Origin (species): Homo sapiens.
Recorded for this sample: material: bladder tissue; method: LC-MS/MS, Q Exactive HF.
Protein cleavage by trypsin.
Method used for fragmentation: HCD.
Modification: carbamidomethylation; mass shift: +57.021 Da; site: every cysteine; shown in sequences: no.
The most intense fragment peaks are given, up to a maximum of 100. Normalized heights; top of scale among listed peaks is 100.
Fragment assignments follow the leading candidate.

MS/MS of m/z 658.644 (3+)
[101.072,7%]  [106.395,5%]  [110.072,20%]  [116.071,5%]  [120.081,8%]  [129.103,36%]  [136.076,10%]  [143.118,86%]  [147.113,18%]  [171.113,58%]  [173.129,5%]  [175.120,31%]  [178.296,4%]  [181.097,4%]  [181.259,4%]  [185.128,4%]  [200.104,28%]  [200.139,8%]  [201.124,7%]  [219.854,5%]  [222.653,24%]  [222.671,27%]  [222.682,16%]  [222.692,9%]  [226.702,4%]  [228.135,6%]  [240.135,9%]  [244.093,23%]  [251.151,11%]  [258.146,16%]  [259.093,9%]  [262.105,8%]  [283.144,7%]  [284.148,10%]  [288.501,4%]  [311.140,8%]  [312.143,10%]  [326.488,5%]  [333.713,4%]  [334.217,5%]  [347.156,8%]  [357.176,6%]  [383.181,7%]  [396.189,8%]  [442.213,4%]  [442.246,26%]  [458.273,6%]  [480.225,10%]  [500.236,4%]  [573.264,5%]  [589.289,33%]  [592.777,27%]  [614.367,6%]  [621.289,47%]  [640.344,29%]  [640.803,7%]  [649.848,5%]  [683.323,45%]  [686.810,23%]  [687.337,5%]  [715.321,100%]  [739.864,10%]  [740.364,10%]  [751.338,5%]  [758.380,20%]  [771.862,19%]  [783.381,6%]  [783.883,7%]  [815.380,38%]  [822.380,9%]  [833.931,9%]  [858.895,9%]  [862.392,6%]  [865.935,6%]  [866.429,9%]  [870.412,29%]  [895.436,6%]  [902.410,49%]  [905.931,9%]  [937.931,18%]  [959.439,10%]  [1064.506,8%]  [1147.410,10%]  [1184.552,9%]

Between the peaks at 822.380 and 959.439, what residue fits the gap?
The residue matching the gap of 137.059 is histidine (H), residue mass 137.059.

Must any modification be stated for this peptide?
Yes, list oxidation on M14.

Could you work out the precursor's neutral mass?
Taking the proton mass 1.00728 off the m/z and then multiplying by 3 gives 1972.910 Da.

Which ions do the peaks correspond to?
{"y1 +R": 175.120, "y6": 751.338, "y7 +A": 822.380, "y8 +H": 959.439, "y8²⁺": 480.225, "y10 +PQ": 1184.552, "y10²⁺": 592.777, "y11²⁺ +G": 621.289, "y12²⁺ +M": 686.810, "y13²⁺ +G": 715.321, "y14²⁺ +L": 771.862, "y15²⁺ +S": 815.380, "y16²⁺ +S": 858.895, "y17²⁺ +S": 902.410, "y18²⁺ +A": 937.931, "b2 +VA": 171.113, "b3 +S": 258.146, "y7-CH4SO": 758.380, "y8-CH4SO": 895.436, "y11-CH4SO²⁺": 589.289, "y13-CH4SO²⁺": 683.323, "y14-CH4SO²⁺": 739.864, "y15-CH4SO²⁺": 783.381, "y17-CH4SO²⁺": 870.412, "y18-CH4SO²⁺": 905.931, "b3-H2O": 240.135, "a2": 143.118, "int SL-CO": 173.129, "int SL": 201.124, "int SSS-H2O": 244.093, "int SSS": 262.105, "int GPQ": 283.144, "imm. Q": 101.072, "imm. H": 110.072, "y14-CH4SO²⁺ 13C": 740.364, "y15-CH4SO²⁺ 13C": 783.883}

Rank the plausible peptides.
VASSSLGMGPQHAM[Oxidation]QTAER
P(correct): 99%
Alternative assignments: n/a

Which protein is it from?
DNA topoisomerase 3-beta-1 (TOP3B, O95985), residues 309 to 327.

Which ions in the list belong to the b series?
b2 and b3.

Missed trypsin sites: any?
No site was missed.